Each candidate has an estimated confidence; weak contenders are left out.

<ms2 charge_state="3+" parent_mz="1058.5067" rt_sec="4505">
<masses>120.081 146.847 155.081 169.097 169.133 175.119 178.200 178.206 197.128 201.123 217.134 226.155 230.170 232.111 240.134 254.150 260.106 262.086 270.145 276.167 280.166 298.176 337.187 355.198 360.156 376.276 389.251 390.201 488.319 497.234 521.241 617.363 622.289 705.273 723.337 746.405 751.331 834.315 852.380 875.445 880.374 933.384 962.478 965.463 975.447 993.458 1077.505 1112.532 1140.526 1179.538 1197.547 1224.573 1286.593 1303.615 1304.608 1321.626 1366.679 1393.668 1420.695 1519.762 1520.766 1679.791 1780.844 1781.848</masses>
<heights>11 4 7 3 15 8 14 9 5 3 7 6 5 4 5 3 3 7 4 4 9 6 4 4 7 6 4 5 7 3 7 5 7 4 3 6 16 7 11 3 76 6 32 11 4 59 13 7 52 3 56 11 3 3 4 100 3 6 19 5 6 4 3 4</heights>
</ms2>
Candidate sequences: {"[+229.1629]-C[+57.0215]MTEEIFGPVTC[+57.0215]VVPFDSEEEVITR": 0.99}
PTMs: a TMT 6/10/11-plex tag on the N-terminus, carbamidomethylation on C1 and carbamidomethylation on C12; Monoisotopic mass: 3172.4970 Da; Cleavages seen: 23 of 24
Peak assignments:
120.081  immonium F
155.081  internal-GP
169.133  internal-PV-CO
175.119  y1
197.128  internal-PV
201.123  internal-VT
230.170  intact tag
232.111  internal-C[+57.0215]V-CO
254.150  internal-GPV
260.106  internal-C[+57.0215]V
262.086  internal-TC[+57.0215]
276.167  y2
280.166  internal-PVT-H2O
298.176  internal-PVT
355.198  internal-GPVT
360.156  internal-PFD
389.251  y3
390.201  b1
488.319  y4
521.241  b2
617.363  y5
622.289  b3
705.273  internal-PFDSEE
723.337  a4
746.405  y6
751.331  b4
852.380  a5
875.445  y7
880.374  b5
962.478  y8
965.463  a6
975.447  b6-H2O
993.458  b6
1077.505  y9
1112.532  a7
1140.526  b7
1179.538  b8-H2O
1197.547  b8
1224.573  y10
1303.615  y11-H2O
1304.608  y11-NH3
1321.626  y11
1393.668  b10
1420.695  y12
1519.762  y13
1520.766  y13 13C
1679.791  y14
1780.844  y15
1781.848  y15 13C

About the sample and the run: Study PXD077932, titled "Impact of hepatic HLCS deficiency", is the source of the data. Sample organism: Mus musculus. Sample details: run type: fraction series; material: liver; genotype: Hlcs floxed; time: 24 h fasted; tmt mix: eGFP-injected control and iCre-injected Hlcs liver knockout; fraction: 13. Cleaved with trypsin. Precursors were fragmented using HCD; instrument: Orbitrap Fusion Lumos.